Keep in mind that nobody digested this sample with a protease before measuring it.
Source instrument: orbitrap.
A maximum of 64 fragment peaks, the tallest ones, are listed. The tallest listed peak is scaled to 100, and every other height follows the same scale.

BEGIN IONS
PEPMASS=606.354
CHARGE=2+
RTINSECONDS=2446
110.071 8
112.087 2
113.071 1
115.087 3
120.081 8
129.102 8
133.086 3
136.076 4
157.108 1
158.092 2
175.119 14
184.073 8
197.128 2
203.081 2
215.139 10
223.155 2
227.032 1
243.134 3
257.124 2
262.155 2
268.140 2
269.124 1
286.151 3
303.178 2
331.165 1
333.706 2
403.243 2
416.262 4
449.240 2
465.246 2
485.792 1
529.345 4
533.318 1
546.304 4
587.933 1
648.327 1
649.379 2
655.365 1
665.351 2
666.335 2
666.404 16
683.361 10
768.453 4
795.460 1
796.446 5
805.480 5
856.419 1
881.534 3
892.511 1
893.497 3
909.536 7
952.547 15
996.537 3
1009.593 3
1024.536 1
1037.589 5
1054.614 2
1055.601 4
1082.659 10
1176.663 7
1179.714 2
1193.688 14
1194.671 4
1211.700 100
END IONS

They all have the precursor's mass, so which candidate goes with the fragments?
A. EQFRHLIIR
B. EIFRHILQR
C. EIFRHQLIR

Selected: B, EIFRHILQR.

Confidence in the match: very strong, 99%
Identified fragments: 1211.700 -> parent, 666.404 -> y5, 952.547 -> y7-NH3, 175.119 -> y1, 1082.659 -> y8, 215.139 -> a2, 683.361 -> b5, 110.071 -> imm H, 120.081 -> imm F, 909.536 -> b7, 805.480 -> y6-NH3, 796.446 -> b6, 1037.589 -> b8, 529.345 -> y4, 768.453 -> a6, 546.304 -> b4, 416.262 -> y3, 1009.593 -> a8, 243.134 -> b2, 286.151 -> y2-NH3, 881.534 -> a7, 112.087 -> imm R-NH3, 333.706 -> y5^2, 303.178 -> y2, 666.335 -> b5-NH3, 403.243 -> y6-NH3^2, 665.351 -> b5-H2O, 158.092 -> y1-NH3, 649.379 -> y5-NH3, 892.511 -> b7-NH3, 655.365 -> a5, 157.108 -> y1-H2O, 533.318 -> y8-NH3^2